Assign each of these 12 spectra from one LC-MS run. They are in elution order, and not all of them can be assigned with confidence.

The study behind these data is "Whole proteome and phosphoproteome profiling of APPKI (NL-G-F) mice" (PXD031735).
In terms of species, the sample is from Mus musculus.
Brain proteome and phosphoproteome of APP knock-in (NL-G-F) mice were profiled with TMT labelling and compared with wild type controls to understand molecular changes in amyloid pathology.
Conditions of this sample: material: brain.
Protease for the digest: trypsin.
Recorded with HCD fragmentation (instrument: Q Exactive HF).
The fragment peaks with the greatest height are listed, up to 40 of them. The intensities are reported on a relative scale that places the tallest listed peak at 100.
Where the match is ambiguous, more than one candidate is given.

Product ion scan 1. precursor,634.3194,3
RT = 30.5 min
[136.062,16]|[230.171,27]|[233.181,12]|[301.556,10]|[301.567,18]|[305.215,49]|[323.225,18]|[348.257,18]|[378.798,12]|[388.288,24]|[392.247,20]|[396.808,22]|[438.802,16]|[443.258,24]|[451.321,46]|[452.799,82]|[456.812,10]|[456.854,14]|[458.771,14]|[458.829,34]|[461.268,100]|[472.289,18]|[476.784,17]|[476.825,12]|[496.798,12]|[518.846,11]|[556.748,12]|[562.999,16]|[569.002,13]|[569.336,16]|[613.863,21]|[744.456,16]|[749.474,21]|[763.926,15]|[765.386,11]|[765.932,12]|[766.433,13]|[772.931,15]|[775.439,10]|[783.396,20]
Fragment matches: 451.321 = y1 +K[TMTpro], 452.799 = y5²⁺, 392.247 = b1 +[TMTpro]-S, 461.268 = b2-H3PO4, 305.215 = tag ion
Best match: [TMTpro]-SS[Phospho]PSSS[Phospho]PSLRK[TMTpro] (tentative); [TMTpro]-SS[Phospho]PSS[Phospho]SPSLRK[TMTpro] (doubtful); [TMTpro]-SS[Phospho]PS[Phospho]SSPSLRK[TMTpro] (doubtful)
Localization is not certain.
Protein's organism: Mus musculus
Measured neutral mass: 1899.936 Da

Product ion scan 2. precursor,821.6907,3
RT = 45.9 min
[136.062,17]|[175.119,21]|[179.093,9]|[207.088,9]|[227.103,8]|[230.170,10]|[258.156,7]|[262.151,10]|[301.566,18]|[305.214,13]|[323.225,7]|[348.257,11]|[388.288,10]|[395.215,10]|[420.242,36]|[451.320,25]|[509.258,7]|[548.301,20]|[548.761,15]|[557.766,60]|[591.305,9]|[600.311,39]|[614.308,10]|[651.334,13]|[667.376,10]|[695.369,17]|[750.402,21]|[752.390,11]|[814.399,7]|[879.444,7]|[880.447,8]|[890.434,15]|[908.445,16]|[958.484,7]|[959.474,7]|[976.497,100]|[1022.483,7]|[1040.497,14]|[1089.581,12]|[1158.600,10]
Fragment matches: 175.119 = y1 +R, 814.399 = y6, 1040.497 = y8 +PE, 420.242 = b1 +[TMTpro]-D, 548.301 = b2 +Q, 695.369 = b3 +F, 752.390 = b4 +G, 258.156 = y2-CH4SO, 395.215 = y3-CH4SO, 651.334 = y5-CH4SO, 750.402 = y6-CH4SO, 879.444 = y7-CH4SO, 976.497 = y8-CH4SO, 1022.483 = y8-H2O, 1089.581 = y9-CH4SO, 908.445 = b6-H3PO4, 667.376 = a3, 305.214 = tag ion
Best match: [TMTpro]-DQFGS[Phospho]SHS[Phospho]LPEVQQHM[Oxidation]R (tentative); [TMTpro]-DQFGSS[Phospho]HS[Phospho]LPEVQQHM[Oxidation]R (tentative)
Localization is not certain.
Protein's organism: Mus musculus
Measured neutral mass: 2462.050 Da

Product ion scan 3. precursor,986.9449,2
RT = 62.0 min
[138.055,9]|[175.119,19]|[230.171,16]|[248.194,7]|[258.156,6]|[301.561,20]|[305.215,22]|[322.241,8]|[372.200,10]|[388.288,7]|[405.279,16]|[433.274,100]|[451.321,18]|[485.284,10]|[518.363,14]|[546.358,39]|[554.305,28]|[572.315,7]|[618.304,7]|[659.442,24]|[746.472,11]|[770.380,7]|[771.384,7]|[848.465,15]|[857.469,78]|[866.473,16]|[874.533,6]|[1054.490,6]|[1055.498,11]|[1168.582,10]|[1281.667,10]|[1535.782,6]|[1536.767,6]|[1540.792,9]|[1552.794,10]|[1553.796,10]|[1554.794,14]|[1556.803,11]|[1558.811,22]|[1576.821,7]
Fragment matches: 175.119 = y1 +R, 433.274 = b1 +[TMTpro]-Q, 546.358 = b2 +I, 659.442 = b3 +L, 746.472 = b4 +S, 874.533 = b5 +Q, 258.156 = y2-CH4SO, 372.200 = y3-CH4SO, 485.284 = y4-CH4SO, 618.304 = y5-H3PO4, 405.279 = a1, 518.363 = a2, 305.215 = tag ion
Best match: [TMTpro]-QILSQS[Phospho]TDS[Phospho]LNM[Oxidation]R (tentative); [TMTpro]-QILSQST[Phospho]DS[Phospho]LNM[Oxidation]R (tentative)
Localization is not certain.
Protein's organism: Mus musculus
Measured neutral mass: 1971.875 Da

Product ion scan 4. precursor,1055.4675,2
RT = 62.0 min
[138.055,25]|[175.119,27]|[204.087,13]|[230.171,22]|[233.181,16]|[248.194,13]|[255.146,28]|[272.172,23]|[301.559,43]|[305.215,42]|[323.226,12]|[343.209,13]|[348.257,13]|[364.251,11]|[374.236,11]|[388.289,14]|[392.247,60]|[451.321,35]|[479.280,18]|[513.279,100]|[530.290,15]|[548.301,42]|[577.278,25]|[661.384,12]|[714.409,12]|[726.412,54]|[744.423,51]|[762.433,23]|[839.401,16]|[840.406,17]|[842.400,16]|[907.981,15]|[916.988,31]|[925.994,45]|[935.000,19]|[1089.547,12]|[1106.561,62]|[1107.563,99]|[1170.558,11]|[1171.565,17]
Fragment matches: 175.119 = y1 +R, 272.172 = y2 +P, 343.209 = y3 +A, 577.278 = y5 +SM[Oxidation], 1170.558 = y12, 392.247 = b1 +[TMTpro]-S, 479.280 = b2 +S, 255.146 = y2-NH3, 513.279 = y5-CH4SO, 839.401 = y9-CH4SO, 1106.561 = y12-CH4SO, 548.301 = b3-H3PO4, 661.384 = b4-H3PO4, 842.400 = b5-H3PO4, 364.251 = a1, 305.215 = tag ion
Best match: [TMTpro]-SSS[Phospho]LT[Phospho]PGLGGPDSM[Oxidation]APR (fairly confident)
PTMs: a TMTpro tag on the N-terminus, phosphorylation on S3, phosphorylation on T5 and oxidation on M14
Precursor mass error: +1.4 ppm
Cleavages seen: 7 of 16
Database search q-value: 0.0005
Protein's organism: Mus musculus
Measured neutral mass: 2108.920 Da

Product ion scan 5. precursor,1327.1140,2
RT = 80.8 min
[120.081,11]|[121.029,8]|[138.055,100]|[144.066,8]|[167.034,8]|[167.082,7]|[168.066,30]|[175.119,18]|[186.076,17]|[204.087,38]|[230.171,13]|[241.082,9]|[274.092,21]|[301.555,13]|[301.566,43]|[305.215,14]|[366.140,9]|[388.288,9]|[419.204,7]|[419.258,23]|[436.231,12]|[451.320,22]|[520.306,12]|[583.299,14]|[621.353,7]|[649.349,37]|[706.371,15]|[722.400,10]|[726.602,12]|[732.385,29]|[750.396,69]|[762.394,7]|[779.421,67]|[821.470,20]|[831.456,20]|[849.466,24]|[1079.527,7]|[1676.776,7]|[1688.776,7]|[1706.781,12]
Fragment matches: 175.119 = y1 +R, 436.231 = y3 +NF, 583.299 = y4 +F, 779.421 = y6 +PV, 419.258 = b1 +[TMTpro]-N, 520.306 = b2 +T, 649.349 = b3 +E, 750.396 = b4 +T, 849.466 = b5 +V, 419.204 = y3-NH3, 762.394 = y6-NH3, 1079.527 = y10-H3PO4, 1706.781 = y16-H3PO4, 732.385 = b4-H2O, 831.456 = b5-H2O, 621.353 = a3, 722.400 = a4, 821.470 = a5, 120.081 = immonium F, 305.215 = tag ion
Best match: [TMTpro]-NTETVPSQNNSGSSS[Phospho]PVFNFR (leaning); [TMTpro]-NTETVPSQNNSGS[Phospho]SSPVFNFR (doubtful); [TMTpro]-NTETVPSQNNSGSS[Phospho]SPVFNFR (doubtful)
Localization is not certain.
Protein's organism: Mus musculus
Measured neutral mass: 2652.213 Da

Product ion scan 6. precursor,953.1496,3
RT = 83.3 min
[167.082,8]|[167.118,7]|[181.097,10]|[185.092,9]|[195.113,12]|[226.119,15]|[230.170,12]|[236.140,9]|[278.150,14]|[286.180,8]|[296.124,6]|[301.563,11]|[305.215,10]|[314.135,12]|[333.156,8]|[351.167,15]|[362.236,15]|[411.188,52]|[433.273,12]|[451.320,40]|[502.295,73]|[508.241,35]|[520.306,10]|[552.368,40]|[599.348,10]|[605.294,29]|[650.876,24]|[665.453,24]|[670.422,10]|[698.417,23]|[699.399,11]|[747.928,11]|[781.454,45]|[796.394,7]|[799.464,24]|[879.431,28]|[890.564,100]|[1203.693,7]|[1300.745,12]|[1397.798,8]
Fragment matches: 451.320 = y1 +K[TMTpro], 552.368 = y2 +T, 665.453 = y3 +L, 890.564 = y5 +PQ, 1203.693 = y8 +PTD, 1300.745 = y9 +P, 650.876 = y9²⁺, 1397.798 = y10 +P, 699.399 = y10²⁺, 747.928 = y11²⁺ +P, 362.236 = b1 +[TMTpro]-G, 433.273 = b2 +A, 796.394 = b5 +S[Phospho]PV, 502.295 = b3-H3PO4, 599.348 = b4-H3PO4, 698.417 = b5-H3PO4, 799.464 = b6-H3PO4, 879.431 = b6-H2O, 167.082 = internal-PS-H2O, 167.118 = internal-PP-CO, 185.092 = internal-PS, 195.113 = internal-PP, 226.119 = internal-PQ, 296.124 = internal-PTD-H2O, 314.135 = internal-PTD, 411.188 = internal-PPTD, 508.241 = internal-PPPTD, 605.294 = internal-PPPPTD, 305.215 = tag ion
Best match: [TMTpro]-GAS[Phospho]PVTPSTT[Phospho]PPPPTDPQLTK[TMTpro] (tentative); [TMTpro]-GAS[Phospho]PVTPS[Phospho]TTPPPPTDPQLTK[TMTpro] (doubtful); [TMTpro]-GAS[Phospho]PVTPST[Phospho]TPPPPTDPQLTK[TMTpro] (doubtful); [TMTpro]-GAS[Phospho]PVT[Phospho]PSTTPPPPTDPQLTK[TMTpro] (doubtful)
Localization is not certain.
Protein's organism: Mus musculus
Measured neutral mass: 2856.427 Da

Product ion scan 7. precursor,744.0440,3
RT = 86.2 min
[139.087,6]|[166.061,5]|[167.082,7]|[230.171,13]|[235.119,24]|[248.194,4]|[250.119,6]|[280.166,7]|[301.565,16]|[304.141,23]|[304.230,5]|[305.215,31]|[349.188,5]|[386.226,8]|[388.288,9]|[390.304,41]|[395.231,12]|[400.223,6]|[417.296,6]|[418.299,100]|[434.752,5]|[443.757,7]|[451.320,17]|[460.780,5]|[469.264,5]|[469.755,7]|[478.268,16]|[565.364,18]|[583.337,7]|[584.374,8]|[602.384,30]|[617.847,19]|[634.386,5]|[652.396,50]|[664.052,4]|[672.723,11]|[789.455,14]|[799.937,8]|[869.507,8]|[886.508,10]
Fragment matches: 451.320 = y1 +K[TMTpro], 565.364 = y2 +N, 652.396 = y3 +S, 789.455 = y4 +H, 395.231 = y4²⁺, 886.508 = y5 +P, 443.757 = y5²⁺, 418.299 = b1 +[TMTpro]-L, 602.384 = b3 +PS, 634.386 = y3-H2O, 386.226 = y4-H2O²⁺, 434.752 = y5-H2O²⁺, 478.268 = y6-H3PO4²⁺, 583.337 = y8-H3PO4²⁺, 584.374 = b3-H2O, 869.507 = b6-H3PO4, 390.304 = a1, 235.119 = internal-PH, 305.215 = tag ion
Best match: [TMTpro]-LPSPTS[Phospho]PLS[Phospho]PHSNK[TMTpro] (fairly confident); [TMTpro]-LPSPT[Phospho]SPLS[Phospho]PHSNK[TMTpro] (doubtful)
Localization is not certain.
PTMs: a TMTpro tag on the N-terminus, phosphorylation on S6, phosphorylation on S9 and a TMTpro tag on K14
Precursor mass error: +0.4 ppm
Cleavages seen: 7 of 13
Protein's organism: Mus musculus
Measured neutral mass: 2229.110 Da

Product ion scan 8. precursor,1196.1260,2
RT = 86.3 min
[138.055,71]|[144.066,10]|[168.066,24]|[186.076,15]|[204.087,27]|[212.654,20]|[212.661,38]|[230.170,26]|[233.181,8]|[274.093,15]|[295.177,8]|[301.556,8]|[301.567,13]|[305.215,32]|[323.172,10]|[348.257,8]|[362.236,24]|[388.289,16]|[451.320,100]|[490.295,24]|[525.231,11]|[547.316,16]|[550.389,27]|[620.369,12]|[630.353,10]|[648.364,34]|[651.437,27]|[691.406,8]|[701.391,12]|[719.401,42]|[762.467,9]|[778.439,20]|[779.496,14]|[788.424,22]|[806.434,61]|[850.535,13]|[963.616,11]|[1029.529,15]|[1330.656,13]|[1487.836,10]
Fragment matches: 451.320 = y1 +K[TMTpro], 550.389 = y2 +V, 651.437 = y3 +T, 779.496 = y4 +Q, 850.535 = y5 +A, 963.616 = y6 +L, 362.236 = b1 +[TMTpro]-G, 490.295 = b2 +Q, 547.316 = b3 +G, 648.364 = b4 +T, 719.401 = b5 +A, 806.434 = b6 +S, 762.467 = y4-NH3, 1487.836 = y12-H3PO4, 630.353 = b4-H2O, 701.391 = b5-H2O, 788.424 = b6-H2O, 1029.529 = b9-H3PO4, 1330.656 = b12-H3PO4, 620.369 = a4, 691.406 = a5, 778.439 = a6, 305.215 = tag ion
Best match: [TMTpro]-GQGTASPGS[Phospho]VSDLAQTVK[TMTpro] (tentative); [TMTpro]-GQGTASPGSVS[Phospho]DLAQTVK[TMTpro] (tentative)
Localization is not certain.
Protein's organism: Mus musculus
Measured neutral mass: 2390.237 Da

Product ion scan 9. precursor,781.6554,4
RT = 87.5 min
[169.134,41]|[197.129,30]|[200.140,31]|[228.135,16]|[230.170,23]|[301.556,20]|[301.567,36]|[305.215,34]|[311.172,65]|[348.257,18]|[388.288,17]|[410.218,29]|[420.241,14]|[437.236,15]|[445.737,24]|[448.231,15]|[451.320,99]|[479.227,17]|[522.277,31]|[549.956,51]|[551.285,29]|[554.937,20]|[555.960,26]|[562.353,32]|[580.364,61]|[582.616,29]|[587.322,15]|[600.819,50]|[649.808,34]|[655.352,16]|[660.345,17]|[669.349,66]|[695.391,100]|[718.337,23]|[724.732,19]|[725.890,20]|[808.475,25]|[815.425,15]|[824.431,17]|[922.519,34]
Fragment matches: 451.320 = y1 +K[TMTpro], 580.364 = y2 +E, 695.391 = y3 +D, 808.475 = y4 +I, 922.519 = y5 +N, 420.241 = b1 +[TMTpro]-D, 649.808 = b9²⁺, 718.337 = b10²⁺ +H, 479.227 = b10³⁺, 554.937 = b12³⁺ +IN, 562.353 = y2-H2O, 410.218 = b5-H3PO4²⁺, 445.737 = b6-H3PO4²⁺, 551.285 = b8-H3PO4²⁺, 600.819 = b9-H3PO4²⁺, 669.349 = b10-H3PO4²⁺, 725.890 = b11-H3PO4²⁺, 169.134 = internal-PV-CO, 197.129 = internal-PV, 200.140 = internal-IN-CO, 228.135 = internal-IN, 311.172 = internal-PNV, 448.231 = internal-PNVH, 305.215 = tag ion
Best match: [TMTpro]-DRSSS[Phospho]APNVHINTIEPVNIDEK[TMTpro] (tentative); [TMTpro]-DRS[Phospho]SSAPNVHINTIEPVNIDEK[TMTpro] (doubtful); [TMTpro]-DRSS[Phospho]SAPNVHINTIEPVNIDEK[TMTpro] (doubtful)
Localization is not certain.
Protein's organism: Mus musculus
Measured neutral mass: 3122.592 Da

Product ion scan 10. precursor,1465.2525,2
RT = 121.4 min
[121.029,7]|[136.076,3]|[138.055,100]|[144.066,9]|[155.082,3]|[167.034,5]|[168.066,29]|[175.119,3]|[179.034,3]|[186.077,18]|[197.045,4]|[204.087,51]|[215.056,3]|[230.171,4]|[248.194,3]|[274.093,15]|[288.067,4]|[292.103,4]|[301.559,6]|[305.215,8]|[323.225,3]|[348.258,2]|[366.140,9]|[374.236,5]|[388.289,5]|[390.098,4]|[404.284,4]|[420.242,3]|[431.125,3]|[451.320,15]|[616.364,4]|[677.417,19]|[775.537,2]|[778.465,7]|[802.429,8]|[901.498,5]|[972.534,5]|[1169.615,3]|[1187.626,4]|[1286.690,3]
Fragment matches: 451.320 = y1 +K[TMTpro], 677.417 = y3 +PE, 778.465 = y4 +T, 616.364 = b3-H3PO4, 802.429 = b5-H3PO4, 901.498 = b6-H3PO4, 972.534 = b7-H3PO4, 1187.626 = b9-H3PO4, 1286.690 = b10-H3PO4, 305.215 = tag ion
Best match: [TMTpro]-S[Phospho]LEGEVASQVPNTLNEVTPEK[TMTpro] (fairly confident)
PTMs: a TMTpro tag on the N-terminus, phosphorylation on S1 and a TMTpro tag on K21
Precursor mass error: -2.5 ppm
Cleavages seen: 3 of 20
Protein's organism: Mus musculus
Measured neutral mass: 2928.490 Da

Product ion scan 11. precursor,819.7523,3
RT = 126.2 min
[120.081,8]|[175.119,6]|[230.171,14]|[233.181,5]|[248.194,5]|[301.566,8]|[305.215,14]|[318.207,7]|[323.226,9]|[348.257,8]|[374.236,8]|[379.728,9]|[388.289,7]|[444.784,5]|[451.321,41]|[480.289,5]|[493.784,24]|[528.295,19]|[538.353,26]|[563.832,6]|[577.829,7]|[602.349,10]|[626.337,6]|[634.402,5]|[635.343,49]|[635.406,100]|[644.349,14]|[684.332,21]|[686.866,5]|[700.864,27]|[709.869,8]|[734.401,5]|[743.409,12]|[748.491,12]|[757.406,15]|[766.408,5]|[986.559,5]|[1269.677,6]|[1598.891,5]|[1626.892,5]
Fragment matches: 451.321 = y1 +K[TMTpro], 538.353 = y2 +S, 635.406 = y3 +P, 318.207 = y3²⁺, 748.491 = y4 +L, 602.349 = b3-H3PO4, 379.728 = b4-H3PO4²⁺, 986.559 = b6-H3PO4, 493.784 = b6-H3PO4²⁺, 684.332 = b9-H3PO4²⁺, 305.215 = tag ion
Best match: [TMTpro]-S[Phospho]LDRLDS[Phospho]VDMLLPSK[TMTpro] (confident)
PTMs: a TMTpro tag on the N-terminus, phosphorylation on S1, phosphorylation on S7 and a TMTpro tag on K15
Precursor mass error: +2.7 ppm
Cleavages seen: 4 of 14
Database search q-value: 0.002
Protein's organism: Mus musculus
Measured neutral mass: 2456.235 Da

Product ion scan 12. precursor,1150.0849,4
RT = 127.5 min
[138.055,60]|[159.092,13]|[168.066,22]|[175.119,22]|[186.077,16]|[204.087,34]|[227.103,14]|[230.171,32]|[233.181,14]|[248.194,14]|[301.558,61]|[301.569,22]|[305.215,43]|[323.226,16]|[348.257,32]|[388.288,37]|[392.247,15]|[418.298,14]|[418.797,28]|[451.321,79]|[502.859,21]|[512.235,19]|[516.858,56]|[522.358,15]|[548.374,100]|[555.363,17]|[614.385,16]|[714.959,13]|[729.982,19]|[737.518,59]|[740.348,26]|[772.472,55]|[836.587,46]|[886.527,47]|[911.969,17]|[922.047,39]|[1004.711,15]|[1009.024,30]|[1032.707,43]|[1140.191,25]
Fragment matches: 451.321 = y1 +K[TMTpro], 548.374 = y2 +P, 555.363 = y4²⁺ +EK[TMTpro], 737.518 = b1 +[TMTpro]-K[TMTpro], 836.587 = b2 +V, 418.797 = b2²⁺, 1032.707 = b4 +PV, 516.858 = b4²⁺, 714.959 = b8²⁺, 772.472 = b9²⁺ +D, 886.527 = b11²⁺ +LD, 922.047 = b12²⁺ +A, 1004.711 = a4, 227.103 = internal-PE, 512.235 = internal-PEGLD, 159.092 = immonium W, 305.215 = tag ion
Best match: [TMTpro]-K[TMTpro]VPVPEGLDLDAWINEPPS[Phospho]DS[Phospho]ESEDEK[TMTpro]PK[TMTpro] (doubtful); [TMTpro]-K[TMTpro]VPVPEGLDLDAWINEPPS[Phospho]DSES[Phospho]EDEK[TMTpro]PK[TMTpro] (doubtful); [TMTpro]-K[TMTpro]VPVPEGLDLDAWINEPPSDS[Phospho]ES[Phospho]EDEK[TMTpro]PK[TMTpro] (doubtful)
Localization is not certain.
Protein's organism: Mus musculus
Measured neutral mass: 4596.310 Da